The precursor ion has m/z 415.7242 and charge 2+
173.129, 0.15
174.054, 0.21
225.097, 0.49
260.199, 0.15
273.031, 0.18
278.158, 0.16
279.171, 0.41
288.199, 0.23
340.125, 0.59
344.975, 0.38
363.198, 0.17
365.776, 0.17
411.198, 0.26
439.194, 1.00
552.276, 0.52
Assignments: y2+ = 279.171; b2+ = 225.097; b3+ = 340.125; b4+ = 439.194; b5+ = 552.276; a4+ = 411.198
Interpretation: HSDVLFL
Match probability: 0.95
Other contenders: none in contention
Mods: none
Precursor error: +0.5 ppm
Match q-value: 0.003
Precursor neutral mass: 829.434 Da
Peptide ends: one end was not made by the enzyme
Residues the ladder does not order: H1-S2, F6-L7

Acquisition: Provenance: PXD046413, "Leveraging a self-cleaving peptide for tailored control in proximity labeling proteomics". Sample origin: Homo sapiens. Sample conditions: material: cells; extract: streptavidin pull-down of biotinylated proteins. Digestion was done with trypsin. Run on Q Exactive HF. Fragment peaks have been charge-reduced to 1+ wherever their charge could be determined.